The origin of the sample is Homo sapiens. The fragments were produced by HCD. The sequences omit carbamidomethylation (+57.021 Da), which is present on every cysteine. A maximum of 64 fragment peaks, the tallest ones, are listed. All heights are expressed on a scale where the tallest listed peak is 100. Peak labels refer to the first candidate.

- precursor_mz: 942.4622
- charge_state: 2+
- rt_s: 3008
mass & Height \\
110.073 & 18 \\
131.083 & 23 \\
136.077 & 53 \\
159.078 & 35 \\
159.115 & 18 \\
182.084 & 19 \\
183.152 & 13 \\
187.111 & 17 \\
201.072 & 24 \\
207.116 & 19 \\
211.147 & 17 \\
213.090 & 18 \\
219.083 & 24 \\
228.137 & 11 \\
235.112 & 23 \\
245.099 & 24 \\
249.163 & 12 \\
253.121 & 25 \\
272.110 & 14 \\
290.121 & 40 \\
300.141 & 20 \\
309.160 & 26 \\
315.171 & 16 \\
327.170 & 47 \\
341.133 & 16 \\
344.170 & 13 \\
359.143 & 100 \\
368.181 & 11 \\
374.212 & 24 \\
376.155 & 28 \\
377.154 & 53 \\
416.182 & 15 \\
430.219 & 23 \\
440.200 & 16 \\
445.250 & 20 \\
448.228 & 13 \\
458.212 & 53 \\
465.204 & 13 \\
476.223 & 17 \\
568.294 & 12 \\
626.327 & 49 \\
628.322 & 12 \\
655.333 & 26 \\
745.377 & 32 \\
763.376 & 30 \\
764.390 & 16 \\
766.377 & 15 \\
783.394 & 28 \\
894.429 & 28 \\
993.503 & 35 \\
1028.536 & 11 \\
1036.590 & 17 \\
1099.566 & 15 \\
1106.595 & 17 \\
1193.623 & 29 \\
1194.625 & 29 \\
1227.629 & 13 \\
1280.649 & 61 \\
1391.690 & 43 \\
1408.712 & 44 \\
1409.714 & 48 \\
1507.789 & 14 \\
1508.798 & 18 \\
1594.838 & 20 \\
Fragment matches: 182.084 -> y1 +Y, 253.121 -> y2 +A, 416.182 -> y3 +Y, 626.327 -> y5 +PI, 894.429 -> y7 +MH, 993.503 -> y8 +V, 1193.623 -> y10 +SL, 1280.649 -> y11 +S, 1408.712 -> y12 +Q, 1507.789 -> y13 +V, 159.078 -> b2 +SA, 290.121 -> b3 +M, 377.154 -> b4 +S, 476.223 -> b5 +V, 235.112 -> y2-H2O, 1391.690 -> y12-NH3, 272.110 -> b3-H2O, 359.143 -> b4-H2O, 458.212 -> b5-H2O, 131.083 -> a2, 448.228 -> a5, 159.115 -> int. SV-CO, 183.152 -> int. PI-CO, 187.111 -> int. SV, 201.072 -> int. MS-H2O, 211.147 -> int. PI, 219.083 -> int. MS, 228.137 -> int. VQ, 315.171 -> int. SVQ, 368.181 -> int. VMH, 374.212 -> int. PIY, 445.250 -> int. PIYA, 110.073 -> Imm-H, 136.077 -> Imm-Y, 1194.625 -> y10 isotope, 1409.714 -> y12 isotope, 1508.798 -> y13 isotope
Ranking:
1. SAMSVQSSLVMHPIYAY (confidence 99%)
Modifications: none; Calculated mass: 1882.8957 Da; Precursor mass error: +7.5 ppm; Bond coverage: 12 of 16; Stretches of unproven order: S1-A2, S8-L9, M11-H12, P13-I14